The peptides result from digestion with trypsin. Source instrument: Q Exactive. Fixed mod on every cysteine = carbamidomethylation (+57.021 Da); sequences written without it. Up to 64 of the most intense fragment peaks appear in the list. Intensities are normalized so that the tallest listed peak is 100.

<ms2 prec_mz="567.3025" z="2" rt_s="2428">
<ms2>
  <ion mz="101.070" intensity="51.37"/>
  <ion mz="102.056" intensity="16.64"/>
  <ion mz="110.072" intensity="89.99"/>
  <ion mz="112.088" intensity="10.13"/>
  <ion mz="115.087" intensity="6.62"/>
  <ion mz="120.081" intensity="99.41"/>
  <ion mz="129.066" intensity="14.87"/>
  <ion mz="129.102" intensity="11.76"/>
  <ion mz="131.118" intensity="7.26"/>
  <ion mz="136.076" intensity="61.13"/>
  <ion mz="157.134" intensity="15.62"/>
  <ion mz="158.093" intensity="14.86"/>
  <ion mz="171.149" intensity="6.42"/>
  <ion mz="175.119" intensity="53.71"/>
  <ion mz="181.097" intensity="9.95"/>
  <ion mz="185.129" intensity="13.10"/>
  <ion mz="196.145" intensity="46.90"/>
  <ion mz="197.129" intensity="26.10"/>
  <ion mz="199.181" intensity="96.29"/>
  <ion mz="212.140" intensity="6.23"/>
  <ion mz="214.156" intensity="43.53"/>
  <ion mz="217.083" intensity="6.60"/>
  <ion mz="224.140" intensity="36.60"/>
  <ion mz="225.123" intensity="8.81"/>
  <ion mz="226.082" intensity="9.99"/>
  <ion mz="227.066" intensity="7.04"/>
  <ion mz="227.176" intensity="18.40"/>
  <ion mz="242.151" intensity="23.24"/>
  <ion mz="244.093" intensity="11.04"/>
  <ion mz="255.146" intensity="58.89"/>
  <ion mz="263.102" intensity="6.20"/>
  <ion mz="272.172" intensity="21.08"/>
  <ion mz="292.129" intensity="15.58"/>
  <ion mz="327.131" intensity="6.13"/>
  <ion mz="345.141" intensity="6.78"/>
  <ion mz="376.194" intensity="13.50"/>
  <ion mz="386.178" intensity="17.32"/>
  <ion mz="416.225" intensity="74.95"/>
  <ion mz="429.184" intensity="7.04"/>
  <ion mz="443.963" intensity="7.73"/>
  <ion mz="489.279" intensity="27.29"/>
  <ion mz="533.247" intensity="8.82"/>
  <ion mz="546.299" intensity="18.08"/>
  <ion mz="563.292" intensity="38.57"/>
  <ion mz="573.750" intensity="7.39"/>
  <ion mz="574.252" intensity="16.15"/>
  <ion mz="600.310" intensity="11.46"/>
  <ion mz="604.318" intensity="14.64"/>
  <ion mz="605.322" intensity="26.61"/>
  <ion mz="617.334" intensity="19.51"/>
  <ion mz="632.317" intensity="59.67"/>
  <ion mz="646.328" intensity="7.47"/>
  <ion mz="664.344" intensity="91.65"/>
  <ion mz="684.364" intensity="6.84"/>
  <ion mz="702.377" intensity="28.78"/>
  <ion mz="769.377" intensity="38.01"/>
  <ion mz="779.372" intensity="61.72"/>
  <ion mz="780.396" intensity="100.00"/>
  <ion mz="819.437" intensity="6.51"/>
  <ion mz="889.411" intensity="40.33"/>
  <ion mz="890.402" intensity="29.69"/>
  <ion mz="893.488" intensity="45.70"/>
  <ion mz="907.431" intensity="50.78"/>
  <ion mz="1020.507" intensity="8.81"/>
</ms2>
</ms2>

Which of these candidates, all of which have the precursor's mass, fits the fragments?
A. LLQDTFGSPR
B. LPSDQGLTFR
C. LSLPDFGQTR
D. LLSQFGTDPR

Candidate A: LLQDTFGSPR. The b and y ion matches total 9 for A, 2 for B, 2 for C and 5 for D.

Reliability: 0.99
What each peak is: 101.070 (immonium Q); 112.088 (immonium R-NH3); 120.081 (immonium F); 158.093 (y1-NH3); 175.119 (y1); 199.181 (a2); 214.156 (int. LQ-CO); 217.083 (int. DT); 227.176 (b2); 242.151 (int. LQ); 244.093 (int. QD); 255.146 (y2-NH3); 272.172 (y2); 292.129 (int. FGS); 327.131 (int. QDT-H2O); 345.141 (int. QDT); 416.225 (y4); 563.292 (y5); 646.328 (y6-H2O); 664.344 (y6); 779.372 (y7); 889.411 (y8-H2O); 890.402 (y8-NH3); 907.431 (y8); 1020.507 (y9)
Probable second peptide in the scan: NRDFVHFDDTSEPPTETVR (4+), giving 386.178 (b3); 533.247 (b4); 605.322 (y5); 632.317 (b5); 702.377 (y6); 769.377 (b6)